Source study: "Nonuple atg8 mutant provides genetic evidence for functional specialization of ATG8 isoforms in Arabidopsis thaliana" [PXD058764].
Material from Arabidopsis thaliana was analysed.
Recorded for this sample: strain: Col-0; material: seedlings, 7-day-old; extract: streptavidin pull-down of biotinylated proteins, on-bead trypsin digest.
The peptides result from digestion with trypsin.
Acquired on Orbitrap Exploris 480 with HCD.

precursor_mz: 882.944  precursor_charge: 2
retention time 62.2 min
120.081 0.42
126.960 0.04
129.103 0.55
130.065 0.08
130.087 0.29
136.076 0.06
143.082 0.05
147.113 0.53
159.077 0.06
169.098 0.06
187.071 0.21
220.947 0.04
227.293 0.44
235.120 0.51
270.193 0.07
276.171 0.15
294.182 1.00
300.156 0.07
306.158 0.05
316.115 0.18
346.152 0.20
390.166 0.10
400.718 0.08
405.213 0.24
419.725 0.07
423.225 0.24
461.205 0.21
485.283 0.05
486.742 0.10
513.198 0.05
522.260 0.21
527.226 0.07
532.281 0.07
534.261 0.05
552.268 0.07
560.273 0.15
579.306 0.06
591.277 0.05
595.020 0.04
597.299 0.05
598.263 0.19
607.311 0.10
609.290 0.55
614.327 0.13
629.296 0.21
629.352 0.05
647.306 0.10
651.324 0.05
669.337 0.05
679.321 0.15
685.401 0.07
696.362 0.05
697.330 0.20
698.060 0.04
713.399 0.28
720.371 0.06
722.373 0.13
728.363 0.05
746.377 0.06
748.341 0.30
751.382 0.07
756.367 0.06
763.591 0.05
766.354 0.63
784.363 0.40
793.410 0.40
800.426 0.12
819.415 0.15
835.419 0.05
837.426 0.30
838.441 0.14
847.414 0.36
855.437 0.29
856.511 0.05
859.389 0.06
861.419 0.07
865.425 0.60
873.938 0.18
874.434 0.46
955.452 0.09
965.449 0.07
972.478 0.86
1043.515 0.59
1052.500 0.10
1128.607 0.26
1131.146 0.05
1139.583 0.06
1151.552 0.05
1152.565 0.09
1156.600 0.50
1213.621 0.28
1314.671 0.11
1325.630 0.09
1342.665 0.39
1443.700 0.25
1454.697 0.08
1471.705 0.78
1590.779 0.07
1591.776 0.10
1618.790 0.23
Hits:
1. RISQEVSGDALGEEFK (weak)
2. RLSQEVSGDALGEEFK (weak)
Precursor neutral mass: 1763.873 Da
Peak annotations, taking the likeliest candidate: 120.081 imm. F | 129.103 y1-H2O | 130.087 y1-NH3 | 147.113 y1 | 159.077 internal DA-CO | 187.071 internal DA | 270.193 b2 | 276.171 y2-H2O | 294.182 y2 | 300.156 internal DAL | 316.115 internal GEE | 405.213 y3-H2O | 423.225 y3 | 485.283 b4 | 486.742 b9++ | 522.260 b10++ | 534.261 y4-H2O | 552.268 y4 | 591.277 y5-H2O | 597.299 b5-NH3 | 607.311 b12++ | 609.290 y5 | 614.327 b5 | 685.401 a6 | 713.399 b6 | 722.373 y6 | 793.410 y7 | 800.426 b7 | 873.938 precursor-H2O++ | 874.434 precursor-NH3++ | 955.452 b9-NH3 | 972.478 b9 | 1043.515 b10 | 1052.500 y10 | 1128.607 a11 | 1151.552 y11 | 1156.600 b11 | 1213.621 b12 | 1314.671 a13 | 1325.630 b13-NH3 | 1342.665 b13 | 1471.705 b14 | 1590.779 y15-H2O | 1591.776 y15-H2O isotope | 1618.790 b15